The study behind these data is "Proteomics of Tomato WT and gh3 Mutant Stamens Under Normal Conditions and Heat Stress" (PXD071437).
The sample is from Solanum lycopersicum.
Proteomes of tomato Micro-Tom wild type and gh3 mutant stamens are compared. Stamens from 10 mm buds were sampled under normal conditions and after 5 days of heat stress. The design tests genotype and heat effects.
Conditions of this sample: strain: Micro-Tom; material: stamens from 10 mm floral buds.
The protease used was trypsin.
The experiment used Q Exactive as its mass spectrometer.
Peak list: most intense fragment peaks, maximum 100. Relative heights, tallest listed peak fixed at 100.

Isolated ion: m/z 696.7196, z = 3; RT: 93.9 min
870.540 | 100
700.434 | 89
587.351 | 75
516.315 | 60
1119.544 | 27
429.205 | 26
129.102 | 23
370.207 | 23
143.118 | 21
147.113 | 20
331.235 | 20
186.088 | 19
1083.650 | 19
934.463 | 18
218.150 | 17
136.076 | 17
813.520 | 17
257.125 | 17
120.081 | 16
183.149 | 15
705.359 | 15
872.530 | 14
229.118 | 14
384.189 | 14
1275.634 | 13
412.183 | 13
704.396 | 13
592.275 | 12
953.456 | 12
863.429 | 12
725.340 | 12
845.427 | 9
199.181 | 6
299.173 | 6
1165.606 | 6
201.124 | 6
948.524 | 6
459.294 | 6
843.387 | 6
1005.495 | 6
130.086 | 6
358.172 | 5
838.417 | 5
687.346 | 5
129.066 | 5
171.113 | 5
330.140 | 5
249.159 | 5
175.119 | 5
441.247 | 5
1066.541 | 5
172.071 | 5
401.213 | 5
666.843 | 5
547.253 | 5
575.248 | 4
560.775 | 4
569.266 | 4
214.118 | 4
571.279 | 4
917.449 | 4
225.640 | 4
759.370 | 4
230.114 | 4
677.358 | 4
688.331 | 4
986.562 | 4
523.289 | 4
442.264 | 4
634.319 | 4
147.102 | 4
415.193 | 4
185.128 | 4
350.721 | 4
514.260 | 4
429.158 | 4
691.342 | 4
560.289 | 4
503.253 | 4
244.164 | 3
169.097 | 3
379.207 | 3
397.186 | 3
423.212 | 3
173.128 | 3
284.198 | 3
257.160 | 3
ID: AGSNVYISAAAGGVGIIAGQLAK
Estimated confidence: 0.99
Mods: none
Formula: C92H154N26O29
Mass error: -0.3 ppm
Share of listed intensity explained: 74%
Bond coverage: 18 of 22
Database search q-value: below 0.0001
From protein: Enoyl reductase (ER) domain-containing protein (LOC101244392, A0A3Q7HD58)
Location: 153-175
Taxon: Solanum lycopersicum
Measured neutral mass: 2087.137 Da
Assigned peaks:
- 129.066: b2
- 129.102: y1-H2O
- 130.086: y1-NH3
- 136.076: imm(Y)
- 143.118: internal-GI-CO
- 147.113: y1
- 171.113: internal-GI
- 185.128: internal-IA
- 186.088: internal-GQ
- 201.124: y2-NH3
- 214.118: internal-NV
- 218.150: y2
- 230.114: internal-SAA
- 257.125: internal-AGQ
- 284.198: internal-GII
- 299.173: internal-GQL
- 330.140: b4
- 331.235: y3
- 350.721: y7++
- 358.172: internal-GSNV
- 370.207: internal-IAGQ
- 401.213: a5
- 412.183: b5-NH3
- 429.205: b5
- 442.264: y4-NH3
- 459.294: y4
- 516.315: y5
- 575.248: b6-NH3
- 587.351: y6
- 592.275: b6
- 677.358: a7
- 687.346: b7-H2O
- 688.331: b7-NH3
- 700.434: y7
- 705.359: b7
- 813.520: y8
- 863.429: b9
- 870.540: y9
- 934.463: b10
- 1005.495: b11
- 1083.650: y12
- 1119.544: b13
- 1275.634: b15